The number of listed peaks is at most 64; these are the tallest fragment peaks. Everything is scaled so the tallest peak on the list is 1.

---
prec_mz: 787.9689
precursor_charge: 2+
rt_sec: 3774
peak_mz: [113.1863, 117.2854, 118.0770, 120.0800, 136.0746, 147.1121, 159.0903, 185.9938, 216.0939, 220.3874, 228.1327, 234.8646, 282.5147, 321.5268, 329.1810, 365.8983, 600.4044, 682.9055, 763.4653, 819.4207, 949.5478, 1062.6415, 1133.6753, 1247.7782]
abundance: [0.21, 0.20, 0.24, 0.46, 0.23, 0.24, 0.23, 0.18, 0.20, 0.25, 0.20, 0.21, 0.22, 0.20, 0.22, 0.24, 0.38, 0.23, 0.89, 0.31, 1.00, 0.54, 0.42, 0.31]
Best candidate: LSQLALWYIGGLLK
Confidence: 99%
Monoisotopic mass: 1573.9232 Da; Precursor mass error: +0.0 ppm; Intensity explained: 56%; Bonds covered: 7 of 13
Peak assignments: 136.0746 [imm Y], 147.1121 [y1], 159.0903 [imm W], 228.1327 [int IGG], 329.1810 [b3], 600.4044 [y6], 763.4653 [y7], 949.5478 [y8], 1062.6415 [y9], 1133.6753 [y10]

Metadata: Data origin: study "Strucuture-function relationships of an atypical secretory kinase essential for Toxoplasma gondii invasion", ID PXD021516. Sample origin: Toxoplasma gondii GT1. Digestion was done with trypsin. Which instrument? Q Exactive Plus.